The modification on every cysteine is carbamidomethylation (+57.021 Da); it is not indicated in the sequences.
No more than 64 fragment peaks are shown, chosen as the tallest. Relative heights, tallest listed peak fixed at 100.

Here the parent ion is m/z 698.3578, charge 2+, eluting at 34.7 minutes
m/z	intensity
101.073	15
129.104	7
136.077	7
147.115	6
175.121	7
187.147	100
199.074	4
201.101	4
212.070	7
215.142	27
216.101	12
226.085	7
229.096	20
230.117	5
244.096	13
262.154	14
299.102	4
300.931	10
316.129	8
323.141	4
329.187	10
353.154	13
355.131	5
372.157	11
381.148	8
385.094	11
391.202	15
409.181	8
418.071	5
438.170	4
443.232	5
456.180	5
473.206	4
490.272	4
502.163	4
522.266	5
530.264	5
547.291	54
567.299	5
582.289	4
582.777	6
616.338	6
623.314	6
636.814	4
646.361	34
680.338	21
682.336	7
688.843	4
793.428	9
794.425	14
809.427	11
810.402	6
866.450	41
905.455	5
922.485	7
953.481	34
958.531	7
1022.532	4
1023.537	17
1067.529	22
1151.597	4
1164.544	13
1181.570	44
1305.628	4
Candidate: TINNSGYVGVESR (0.99)
Calculated mass: 1394.6790 Da | Precursor mass error: +15.8 ppm | Stretches of unproven order: T1-I2
Annotated peaks: y1 175.121 | y2 262.154 | y3 391.202 | y4 490.272 | y5 547.291 | y6 646.361 | y7 809.427 | y8 866.450 | y9 953.481 | y10 1067.529 | y11 1181.570 | b2 215.142 | b3 329.187 | b4 443.232 | b5 530.264 | y11-NH3 1164.544 | y11-H2O^2 582.289 | y11-NH3^2 582.777 | a2 187.147 | int(NN-CO) 201.101 | int(NN) 229.096 | int(NNS) 316.129 | immonium Y 136.077
Probably mixed in: NEQTQLGTIM[Oxidation]DK, charge 2, m/z 697.35; its peaks: y1 147.115 | b2 244.096 | b3 372.157 | y3 409.181 | b4 473.206 | y4 522.266 | y5 623.314 | y6 680.338 | y7 793.428 | y9 1022.532

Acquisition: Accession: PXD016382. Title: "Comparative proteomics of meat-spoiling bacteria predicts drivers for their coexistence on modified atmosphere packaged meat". The sample: material: bacterial cells; medium: meat simulation medium; time: exponential growth phase. The digest was prepared with trypsin. Fragmentation was carried out by HCD, with Q Exactive HF-X as the instrument.